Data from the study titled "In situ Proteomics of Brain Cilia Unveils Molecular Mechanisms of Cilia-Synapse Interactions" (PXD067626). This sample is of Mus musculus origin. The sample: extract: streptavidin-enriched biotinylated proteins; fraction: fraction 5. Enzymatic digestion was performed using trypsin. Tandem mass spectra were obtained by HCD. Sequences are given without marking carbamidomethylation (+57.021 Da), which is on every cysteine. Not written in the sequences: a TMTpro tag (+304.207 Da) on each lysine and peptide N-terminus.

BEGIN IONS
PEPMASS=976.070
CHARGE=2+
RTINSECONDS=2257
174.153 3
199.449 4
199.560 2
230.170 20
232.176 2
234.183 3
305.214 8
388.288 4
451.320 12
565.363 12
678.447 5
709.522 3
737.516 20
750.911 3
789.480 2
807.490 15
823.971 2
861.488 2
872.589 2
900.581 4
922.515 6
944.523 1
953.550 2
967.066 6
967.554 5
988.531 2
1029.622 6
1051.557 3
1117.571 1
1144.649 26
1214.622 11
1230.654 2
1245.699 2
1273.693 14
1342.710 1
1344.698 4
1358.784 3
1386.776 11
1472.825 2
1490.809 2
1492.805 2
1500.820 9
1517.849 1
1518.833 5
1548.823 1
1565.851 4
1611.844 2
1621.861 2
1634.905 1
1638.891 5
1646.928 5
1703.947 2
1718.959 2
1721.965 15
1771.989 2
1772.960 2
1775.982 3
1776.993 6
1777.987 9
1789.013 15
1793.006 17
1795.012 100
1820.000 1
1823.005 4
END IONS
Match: KYEDEINK
How sure: 0.99
Chemical formula: C69[13C]21H146N14[15N]6O26; Calculated monoisotopic mass: 1950.1244 Da; Measured neutral mass: 1950.125 Da; Residues the ladder does not order: none
Assigned peaks: 305.214 whole tag | 451.320 y1 | 565.363 y2 | 678.447 y3 | 709.522 a1 | 737.516 b1 | 750.911 b7^2+ | 789.480 y4-18 | 807.490 y4 | 872.589 a2 | 900.581 b2 | 922.515 y5 | 967.066 precursor-18^2+ | 967.554 precursor-17^2+ | 1029.622 b3 | 1051.557 y6 | 1144.649 b4 | 1214.622 y7 | 1245.699 a5 | 1273.693 b5 | 1358.784 a6 | 1386.776 b6 | 1472.825 a7 | 1500.820 b7